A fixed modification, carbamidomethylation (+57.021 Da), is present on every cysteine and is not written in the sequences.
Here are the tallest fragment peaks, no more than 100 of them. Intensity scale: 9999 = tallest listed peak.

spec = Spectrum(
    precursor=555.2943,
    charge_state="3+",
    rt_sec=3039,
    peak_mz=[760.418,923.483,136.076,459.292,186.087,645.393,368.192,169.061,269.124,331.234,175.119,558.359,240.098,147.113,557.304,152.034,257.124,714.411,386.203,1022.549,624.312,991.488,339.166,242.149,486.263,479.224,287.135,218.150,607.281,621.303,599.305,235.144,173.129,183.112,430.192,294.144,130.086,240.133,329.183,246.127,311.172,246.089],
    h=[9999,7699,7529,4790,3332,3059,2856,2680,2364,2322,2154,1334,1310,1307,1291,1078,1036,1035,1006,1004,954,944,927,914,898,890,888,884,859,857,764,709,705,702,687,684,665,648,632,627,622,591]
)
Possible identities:
#1 GQTVQQVYN(+0.98)SVGALAK - high
Elemental formula: C72H118N20O25
Calculated mass: 1662.8577 Da
Error: +2.0 ppm
Explained intensity: 76%
Bond coverage: 12 of 15
Measured neutral mass: 1662.861 Da
Order not shown by the fragments: G1-Q2, G12-A13
Explained peaks: 760.418 [y8] | 923.483 [y9] | 136.076 [immonium Y] | 459.292 [y5] | 186.087 [b2] | 645.393 [y7] | 368.192 [b4-H2O] | 169.061 [b2-NH3] | 269.124 [b3-H2O] | 331.234 [y3] | 558.359 [y6] | 147.113 [y1] | 257.124 [QQ internal] | 386.203 [b4] | 1022.549 [y10] | 624.312 [b6-H2O] | 242.149 [GAL internal] | 287.135 [b3] | 218.150 [y2] | 130.086 [y1-NH3] | 329.183 [QTV internal] | 311.172 [QTV-H2O internal]

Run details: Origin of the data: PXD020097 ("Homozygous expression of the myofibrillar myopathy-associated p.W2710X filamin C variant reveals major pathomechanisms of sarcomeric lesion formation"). Sampled organism(s): Mus musculus. Recorded for this sample: material: soleus muscle fiber sarcoplasm, laser-microdissected; extract: tryptic digest. Enzyme: trypsin. Recorded on Q Exactive.